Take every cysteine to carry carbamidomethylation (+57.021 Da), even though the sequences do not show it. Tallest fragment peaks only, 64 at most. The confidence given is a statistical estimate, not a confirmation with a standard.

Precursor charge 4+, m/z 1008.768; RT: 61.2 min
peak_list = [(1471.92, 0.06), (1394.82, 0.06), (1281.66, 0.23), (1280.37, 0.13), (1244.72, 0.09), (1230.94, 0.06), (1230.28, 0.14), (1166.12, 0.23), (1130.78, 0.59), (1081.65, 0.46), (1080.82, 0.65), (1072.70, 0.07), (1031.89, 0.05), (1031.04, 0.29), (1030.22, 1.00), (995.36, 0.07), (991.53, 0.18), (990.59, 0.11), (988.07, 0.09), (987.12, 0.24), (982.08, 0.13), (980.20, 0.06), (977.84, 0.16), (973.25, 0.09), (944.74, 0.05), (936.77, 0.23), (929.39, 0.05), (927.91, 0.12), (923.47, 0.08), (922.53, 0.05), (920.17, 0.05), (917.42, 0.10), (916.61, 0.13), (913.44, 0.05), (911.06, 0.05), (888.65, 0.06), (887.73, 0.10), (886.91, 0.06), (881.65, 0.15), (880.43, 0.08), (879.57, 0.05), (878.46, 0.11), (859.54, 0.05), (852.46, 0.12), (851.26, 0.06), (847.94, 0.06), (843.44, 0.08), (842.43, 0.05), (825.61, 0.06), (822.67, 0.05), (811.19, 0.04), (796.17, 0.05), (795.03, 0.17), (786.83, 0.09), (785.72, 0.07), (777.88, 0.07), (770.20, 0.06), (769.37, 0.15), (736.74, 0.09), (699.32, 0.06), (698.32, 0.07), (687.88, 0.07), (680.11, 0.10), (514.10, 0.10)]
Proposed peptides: {"IRQDNAAFLSQNITEAVTPTVPEGYVHVYHQYTIR via the M+1 peak": "high, 85%"}
Mods: none
Formula: C181H276N50O55
Calculated monoisotopic mass: 4030.0337 Da
Stretches of unproven order: I1-A6, L9-Q11, N12-I13, E15-A16, P19-V21, P22-R35
Fragment ions:
881.65,y14^2+
1030.22,y17^2+
1080.82,y18^2+
1230.28,y21^2+
698.32,b6
769.37,b7
916.61,b8
1244.72,b11
1471.92,b13
736.74,b13^2+
786.83,b14^2+
886.91,b16^2+
936.77,b17^2+
987.12,b18^2+
680.11,b12^2+ or y5
927.91,b17-17^2+ or b17-18^2+
770.20,b7 M+1
917.42,b8 M+1

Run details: Sample: Cutibacterium granulosum DSM 20700. Proteins were digested with trypsin. The spectra come from Orbitrap Fusion Lumos, and fragmentation was by CID. Fragments were measured at unit resolution, so match them within 0.5 m/z.